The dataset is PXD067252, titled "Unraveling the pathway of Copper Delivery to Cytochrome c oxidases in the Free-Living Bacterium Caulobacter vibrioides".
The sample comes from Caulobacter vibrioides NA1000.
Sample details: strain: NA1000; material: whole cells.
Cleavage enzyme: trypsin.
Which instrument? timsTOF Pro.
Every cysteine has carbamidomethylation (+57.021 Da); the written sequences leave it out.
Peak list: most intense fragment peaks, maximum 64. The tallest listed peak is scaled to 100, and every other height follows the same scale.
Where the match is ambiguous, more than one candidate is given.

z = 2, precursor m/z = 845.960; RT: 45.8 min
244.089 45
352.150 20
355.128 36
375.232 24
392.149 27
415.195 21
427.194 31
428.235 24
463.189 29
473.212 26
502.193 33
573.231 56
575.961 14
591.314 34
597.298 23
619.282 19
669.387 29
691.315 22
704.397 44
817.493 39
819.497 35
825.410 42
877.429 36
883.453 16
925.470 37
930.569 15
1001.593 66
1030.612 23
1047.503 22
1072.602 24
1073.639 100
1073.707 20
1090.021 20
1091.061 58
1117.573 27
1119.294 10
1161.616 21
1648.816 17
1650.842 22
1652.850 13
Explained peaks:
y3+: 375.232
y5+: 591.314
y6+: 704.397
y7+: 817.493
y8+: 930.569
y9+: 1001.593
b3+: 392.149
b4+: 463.189
b6+: 619.282
b5-H2O+: 502.193
Best hit: FEDAGVAALIITDISR
Certainty: 0.99
Elemental formula: C75H123N19O25; Backbone bonds with an ion: 9 of 15; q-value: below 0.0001; Taxon: Caulobacter vibrioides; Order not fixed by the main ion series: F1-D3, G5-V6, T12-D13, I14-R16